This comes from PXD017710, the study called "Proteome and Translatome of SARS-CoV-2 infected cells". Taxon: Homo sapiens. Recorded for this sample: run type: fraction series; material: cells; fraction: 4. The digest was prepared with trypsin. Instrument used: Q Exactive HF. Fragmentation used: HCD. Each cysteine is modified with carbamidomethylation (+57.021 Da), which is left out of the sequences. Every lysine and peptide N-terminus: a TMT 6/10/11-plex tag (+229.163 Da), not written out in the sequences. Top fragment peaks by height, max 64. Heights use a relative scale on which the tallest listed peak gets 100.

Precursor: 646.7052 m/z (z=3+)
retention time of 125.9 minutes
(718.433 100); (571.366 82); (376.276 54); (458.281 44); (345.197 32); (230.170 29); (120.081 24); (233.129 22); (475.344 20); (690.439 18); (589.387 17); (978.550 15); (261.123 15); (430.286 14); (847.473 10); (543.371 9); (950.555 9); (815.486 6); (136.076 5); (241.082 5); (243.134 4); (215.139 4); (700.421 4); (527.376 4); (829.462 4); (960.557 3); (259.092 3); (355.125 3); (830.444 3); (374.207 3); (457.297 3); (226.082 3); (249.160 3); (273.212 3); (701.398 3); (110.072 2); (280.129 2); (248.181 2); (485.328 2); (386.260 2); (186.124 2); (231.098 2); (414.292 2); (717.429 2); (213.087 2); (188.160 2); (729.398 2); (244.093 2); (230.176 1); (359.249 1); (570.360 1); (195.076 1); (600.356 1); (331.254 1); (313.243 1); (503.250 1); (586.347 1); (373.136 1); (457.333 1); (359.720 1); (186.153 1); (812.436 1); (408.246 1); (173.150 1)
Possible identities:
  DILFPYIEENVK, probability 0.99
Mods: only the fixed ones
Precursor mass error: +1.1 ppm
Matched intensity: 92%
Protein match: Enolase-phosphatase E1 (ENOPH1, Q9UHY7)
Protein positions: 29-40
Observed mass: 1937.094 Da
Labelled peaks:
(718.433 100) = b4+; (571.366 82) = b3+; (376.276 54) = y1+; (458.281 44) = b2+; (345.197 32) = b1+; (230.170 29) = whole tag; (120.081 24) = imm F; (233.129 22) = int PY-CO; (475.344 20) = y2+; (690.439 18) = a4+; (589.387 17) = y3+; (978.550 15) = b6+; (261.123 15) = int PY; (430.286 14) = a2+; (847.473 10) = y5+; (543.371 9) = a3+; (950.555 9) = a6+; (815.486 6) = b5+; (136.076 5) = imm Y; (241.082 5) = int EE-H2O; (243.134 4) = int IE; (215.139 4) = int IE-CO; (700.421 4) = b4-H2O+; (527.376 4) = none; (829.462 4) = y5-H2O+; (960.557 3) = y6+; (259.092 3) = int EE; (355.125 3) = int EEN-H2O; (830.444 3) = y5-NH3+; (374.207 3) = int PYI; (457.297 3) = none; (226.082 3) = int EN-H2O; (249.160 3) = none; (273.212 3) = none; (701.398 3) = y4-NH3+; (110.072 2) = none; (280.129 2) = none; (248.181 2) = none; (485.328 2) = none; (386.260 2) = none; (186.124 2) = none; (231.098 2) = int EE-CO; (414.292 2) = none; (717.429 2) = none; (213.087 2) = none; (188.160 2) = none; (729.398 2) = none; (244.093 2) = int EN; (230.176 1) = none; (359.249 1) = y1-NH3+; (570.360 1) = none; (195.076 1) = none; (600.356 1) = none; (331.254 1) = none; (313.243 1) = none; (503.250 1) = int PYIE; (586.347 1) = none; (373.136 1) = int EEN; (457.333 1) = y2-H2O+; (359.720 1) = y4++; (186.153 1) = none; (812.436 1) = none; (408.246 1) = none; (173.150 1) = none